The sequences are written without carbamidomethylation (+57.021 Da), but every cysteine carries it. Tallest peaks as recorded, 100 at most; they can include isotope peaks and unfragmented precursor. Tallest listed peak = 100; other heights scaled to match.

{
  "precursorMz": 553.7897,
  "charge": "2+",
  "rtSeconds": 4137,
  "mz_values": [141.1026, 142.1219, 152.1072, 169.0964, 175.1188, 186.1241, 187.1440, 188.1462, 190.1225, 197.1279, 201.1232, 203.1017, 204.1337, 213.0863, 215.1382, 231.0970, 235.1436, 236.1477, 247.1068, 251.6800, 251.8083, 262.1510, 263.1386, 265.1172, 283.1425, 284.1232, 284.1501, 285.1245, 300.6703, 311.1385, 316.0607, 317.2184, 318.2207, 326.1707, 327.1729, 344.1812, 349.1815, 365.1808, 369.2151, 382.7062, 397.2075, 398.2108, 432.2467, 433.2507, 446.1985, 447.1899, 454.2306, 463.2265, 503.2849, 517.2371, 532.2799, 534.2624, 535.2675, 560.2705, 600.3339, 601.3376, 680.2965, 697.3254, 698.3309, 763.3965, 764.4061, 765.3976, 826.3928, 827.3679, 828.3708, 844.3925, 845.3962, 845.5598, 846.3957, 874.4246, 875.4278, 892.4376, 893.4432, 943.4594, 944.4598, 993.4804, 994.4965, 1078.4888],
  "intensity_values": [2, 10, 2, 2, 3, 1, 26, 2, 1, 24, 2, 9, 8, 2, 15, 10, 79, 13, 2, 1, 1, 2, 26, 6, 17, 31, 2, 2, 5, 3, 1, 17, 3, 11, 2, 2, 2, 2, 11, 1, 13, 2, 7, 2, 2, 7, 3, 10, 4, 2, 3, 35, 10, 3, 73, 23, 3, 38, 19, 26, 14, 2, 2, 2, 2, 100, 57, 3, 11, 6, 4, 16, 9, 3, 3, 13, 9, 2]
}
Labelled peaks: 186.12 = y2-18 | 187.14 = a2 | 188.15 = a2+i | 197.13 = b2-18 | 204.13 = y2 | 215.14 = b2 | 284.12 = internal PAD | 285.12 = internal PAD+i | 300.67 = y6^2 | 317.22 = y3 | 318.22 = y3+i | 326.17 = b3-18 | 327.17 = b3-18+i | 344.18 = b3 | 397.21 = internal PADI | 398.21 = internal PADI+i | 432.25 = y4 | 433.25 = y4+i | 447.19 = internal YPAD | 454.23 = internal PADIG | 503.28 = y5 | 600.33 = y6 | 601.34 = y6+i | 763.40 = y7 | 764.41 = y7+i | 874.42 = y8-18 | 875.43 = y8-18+i | 892.44 = y8 | 893.44 = y8+i | 993.48 = y9
Potential peptides:
  ITEYPADIGK	confident
Molecular formula: C50H79N11O17 | Mass error: -0.6 ppm | Explained intensity: 41% | Bond coverage: 8 of 9 | From protein: L,D-TPase catalytic domain-containing protein (B9G79_13260, A0A1Z3NAG1) | Residues whose order the peaks leave open: G9-K10
Likely co-fragmented peptide: YVFYANSSR, charge 2, m/z 553.77; its peaks: 175.12 = y1 | 262.15 = y2 | 263.14 = b2 | 349.18 = y3 | 463.23 = y4 | 534.26 = y5 | 697.33 = y6 | 844.39 = y7 | 943.46 = y8

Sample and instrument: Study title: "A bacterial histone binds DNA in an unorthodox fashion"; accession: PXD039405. Peptides were produced with trypsin as the protease. MS/MS fragmentation: HCD.